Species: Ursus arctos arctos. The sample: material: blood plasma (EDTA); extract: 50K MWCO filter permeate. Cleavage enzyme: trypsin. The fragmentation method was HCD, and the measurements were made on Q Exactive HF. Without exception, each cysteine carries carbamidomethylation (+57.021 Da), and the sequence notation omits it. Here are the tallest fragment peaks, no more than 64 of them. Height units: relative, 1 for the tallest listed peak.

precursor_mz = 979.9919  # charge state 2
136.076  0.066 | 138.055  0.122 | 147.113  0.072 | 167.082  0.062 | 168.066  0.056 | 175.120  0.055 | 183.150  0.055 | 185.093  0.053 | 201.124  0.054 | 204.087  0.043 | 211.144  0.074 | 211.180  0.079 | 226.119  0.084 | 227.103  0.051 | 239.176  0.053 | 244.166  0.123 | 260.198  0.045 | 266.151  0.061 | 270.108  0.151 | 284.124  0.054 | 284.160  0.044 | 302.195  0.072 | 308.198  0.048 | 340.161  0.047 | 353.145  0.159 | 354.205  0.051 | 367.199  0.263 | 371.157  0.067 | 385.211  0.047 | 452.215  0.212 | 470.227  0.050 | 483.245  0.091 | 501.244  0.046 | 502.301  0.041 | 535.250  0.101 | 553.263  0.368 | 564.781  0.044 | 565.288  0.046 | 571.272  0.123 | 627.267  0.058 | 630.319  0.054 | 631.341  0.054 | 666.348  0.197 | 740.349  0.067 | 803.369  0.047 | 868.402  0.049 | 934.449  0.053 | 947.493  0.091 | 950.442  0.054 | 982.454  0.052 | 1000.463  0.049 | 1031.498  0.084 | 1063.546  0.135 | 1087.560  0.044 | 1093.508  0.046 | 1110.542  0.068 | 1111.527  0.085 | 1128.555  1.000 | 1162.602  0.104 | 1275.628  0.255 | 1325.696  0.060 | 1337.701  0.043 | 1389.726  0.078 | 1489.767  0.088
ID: (+27.99)-SAPSVTLFPPSSEELGANK
How sure: fair, 65%
Alternatives: S(+27.99)APSVTLFPPSSEELGANK, speculative, 20%
Precursor neutral mass: 1957.969 Da
Matched peaks for the leading candidate: 147.113 -> y1, 502.301 -> y5, 631.341 -> y6, 934.449 -> y9, 1031.498 -> y10, 1128.555 -> y11, 564.781 -> y11(2+), 1275.628 -> y12, 1489.767 -> y14, 284.124 -> b3, 371.157 -> b4, 470.227 -> b5, 571.272 -> b6, 1110.542 -> y11-H2O, 1111.527 -> y11-NH3, 353.145 -> b4-H2O, 452.215 -> b5-H2O, 553.263 -> b6-H2O, 666.348 -> b7-H2O, 167.082 -> PS-H2O internal, 185.093 -> PS internal, 201.124 -> VT internal, 266.151 -> PSV-H2O internal, 284.160 -> PSV internal, 385.211 -> PSVT internal, 627.267 -> PPSSEE internal, 565.288 -> y11(2+)+i